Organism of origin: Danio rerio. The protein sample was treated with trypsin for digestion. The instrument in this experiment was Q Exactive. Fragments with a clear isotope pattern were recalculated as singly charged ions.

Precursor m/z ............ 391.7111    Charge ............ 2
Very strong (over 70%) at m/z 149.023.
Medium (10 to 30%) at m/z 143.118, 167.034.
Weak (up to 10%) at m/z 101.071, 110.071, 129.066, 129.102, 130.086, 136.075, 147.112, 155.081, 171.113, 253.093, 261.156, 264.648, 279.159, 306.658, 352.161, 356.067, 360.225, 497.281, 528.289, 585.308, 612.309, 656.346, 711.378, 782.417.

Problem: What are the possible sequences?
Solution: AVDHVNK
Conf.: 0.99
Competing matches: none

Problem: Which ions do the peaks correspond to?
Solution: 147.11 y1, 261.16 y2, 360.23 y3, 497.28 y4, 612.31 y5, 306.66 y5 2+, 711.38 y6, 171.11 b2, 129.10 y1-H2O, 130.09 y1-NH3, 143.12 a2, 782.42 prec, 352.16 int. VDH, 110.07 H immonium

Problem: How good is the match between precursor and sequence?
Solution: The error is -0.8 ppm, given a calculated m/z of 391.7114.